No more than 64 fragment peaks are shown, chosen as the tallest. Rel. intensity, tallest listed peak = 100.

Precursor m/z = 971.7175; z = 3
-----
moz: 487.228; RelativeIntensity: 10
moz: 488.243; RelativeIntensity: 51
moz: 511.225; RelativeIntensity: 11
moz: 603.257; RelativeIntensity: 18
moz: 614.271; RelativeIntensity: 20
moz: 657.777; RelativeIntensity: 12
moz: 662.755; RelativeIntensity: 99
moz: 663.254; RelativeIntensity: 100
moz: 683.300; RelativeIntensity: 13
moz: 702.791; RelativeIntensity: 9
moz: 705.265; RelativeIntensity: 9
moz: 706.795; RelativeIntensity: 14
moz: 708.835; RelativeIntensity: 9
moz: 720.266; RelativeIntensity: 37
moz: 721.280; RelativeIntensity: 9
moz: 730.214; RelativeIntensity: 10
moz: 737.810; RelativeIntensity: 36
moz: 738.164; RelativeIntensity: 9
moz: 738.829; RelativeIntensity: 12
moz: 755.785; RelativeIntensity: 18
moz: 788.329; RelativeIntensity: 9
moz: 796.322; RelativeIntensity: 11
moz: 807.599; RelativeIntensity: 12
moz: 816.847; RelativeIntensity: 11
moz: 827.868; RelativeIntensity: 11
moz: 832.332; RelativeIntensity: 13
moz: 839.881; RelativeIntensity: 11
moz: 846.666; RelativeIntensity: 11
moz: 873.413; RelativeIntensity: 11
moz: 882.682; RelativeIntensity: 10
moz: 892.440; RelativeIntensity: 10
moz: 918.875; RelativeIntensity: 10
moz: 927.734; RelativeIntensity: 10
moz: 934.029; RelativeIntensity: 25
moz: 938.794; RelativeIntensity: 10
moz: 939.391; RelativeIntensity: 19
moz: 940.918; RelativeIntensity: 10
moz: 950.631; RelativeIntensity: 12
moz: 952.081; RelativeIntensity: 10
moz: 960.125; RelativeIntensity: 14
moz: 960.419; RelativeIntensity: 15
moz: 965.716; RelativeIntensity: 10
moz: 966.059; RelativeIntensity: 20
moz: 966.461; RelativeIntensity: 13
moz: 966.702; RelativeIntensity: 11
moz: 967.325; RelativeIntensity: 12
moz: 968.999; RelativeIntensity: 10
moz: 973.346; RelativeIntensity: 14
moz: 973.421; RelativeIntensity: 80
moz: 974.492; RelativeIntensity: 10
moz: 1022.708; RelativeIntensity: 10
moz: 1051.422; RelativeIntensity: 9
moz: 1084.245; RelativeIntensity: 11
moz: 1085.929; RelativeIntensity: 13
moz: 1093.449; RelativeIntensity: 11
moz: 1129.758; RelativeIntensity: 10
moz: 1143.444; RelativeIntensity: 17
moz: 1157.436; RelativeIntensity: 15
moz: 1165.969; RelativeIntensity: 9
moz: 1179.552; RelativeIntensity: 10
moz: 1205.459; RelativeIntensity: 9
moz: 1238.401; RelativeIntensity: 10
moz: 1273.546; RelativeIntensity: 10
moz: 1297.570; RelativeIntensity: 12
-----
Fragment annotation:
663.254  y11 2+ M+1
662.755  y11 2+
488.243  y4
720.266  y12 2+
737.810  b13 2+
755.785  y13 2+
1143.444  y20 2+
706.795  y13-H3PO4 2+
657.777  b11-H2O 2+
965.716  precursor-H2O 3+
487.228  b8 2+
705.265  internal-PFTEDD
Best match: (-17.03)-QSC(+57.02)LRPFTEDDAADPNDS(+79.97)DIDPESR, likely / (-17.03)-QS(+79.97)C(+57.02)LRPFTEDDAADPNDSDIDPESR, unlikely
Taxon: Homo sapiens; Precursor neutral mass: 2912.131 Da

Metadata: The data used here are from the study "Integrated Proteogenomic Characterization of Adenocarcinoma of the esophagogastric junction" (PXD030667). Material from Homo sapiens was analysed. Proteins were cut into peptides with trypsin. Acquisition instrument: autoflex.